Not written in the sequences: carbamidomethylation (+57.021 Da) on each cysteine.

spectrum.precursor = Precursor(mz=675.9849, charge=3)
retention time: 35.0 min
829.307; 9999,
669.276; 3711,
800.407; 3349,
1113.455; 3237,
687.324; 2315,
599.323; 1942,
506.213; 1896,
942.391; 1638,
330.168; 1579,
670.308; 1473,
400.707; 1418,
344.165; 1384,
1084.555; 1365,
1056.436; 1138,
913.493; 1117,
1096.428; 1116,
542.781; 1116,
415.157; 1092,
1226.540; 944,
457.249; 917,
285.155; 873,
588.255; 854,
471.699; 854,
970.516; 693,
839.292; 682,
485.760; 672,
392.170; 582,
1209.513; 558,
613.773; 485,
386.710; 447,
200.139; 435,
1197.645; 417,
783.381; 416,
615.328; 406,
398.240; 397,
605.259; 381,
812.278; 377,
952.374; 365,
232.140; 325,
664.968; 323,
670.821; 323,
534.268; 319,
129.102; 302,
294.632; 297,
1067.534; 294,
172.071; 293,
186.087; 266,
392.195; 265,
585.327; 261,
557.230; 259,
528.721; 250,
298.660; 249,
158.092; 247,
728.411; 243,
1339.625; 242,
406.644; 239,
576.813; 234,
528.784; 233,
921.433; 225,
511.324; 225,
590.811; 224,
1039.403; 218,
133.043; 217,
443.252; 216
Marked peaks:
- 232.140: y2
- 392.170: y3
- 506.213: y4
- 669.276: y5
- 829.307: y6
- 415.157: y6++
- 942.391: y7
- 471.699: y7++
- 1056.436: y8
- 528.721: y8++
- 1113.455: y9
- 557.230: y9++
- 1226.540: y10
- 613.773: y10++
- 1339.625: y11
- 186.087: b2
- 588.255: b5
- 294.632: b5++
- 687.324: b6
- 344.165: b6++
- 800.407: b7
- 400.707: b7++
- 913.493: b8
- 457.249: b8++
- 970.516: b9
- 485.760: b9++
- 1084.555: b10
- 542.781: b10++
- 1197.645: b11
- 599.323: b11++
- 812.278: y6-NH3
- 406.644: y6-NH3++
- 1039.403: y8-NH3
- 1096.428: y9-NH3
- 1209.513: y10-NH3
- 605.259: y10-NH3++
- 783.381: b7-NH3
- 392.195: b7-NH3++
- 1067.534: b10-NH3
- 534.268: b10-NH3++
- 590.811: b11-NH3++
- 670.821: b12-NH3++
- 158.092: a2
- 172.071: GN internal
- 200.139: AK internal
- 285.155: LGN internal
- 398.240: LLGN internal
- 133.043: C(cam) immonium
Match: NAKNCVLLGNICYNCGR
P(correct): 0.99
Mods: only the fixed ones | Calculated monoisotopic mass: 2024.9343 Da | Precursor neutral mass: 2024.933 Da | Residues the ladder does not order: N1-A2, K3-C5, G16-R17

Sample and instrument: Fragmentation was done with HCD. The sample consists of synthetic peptides.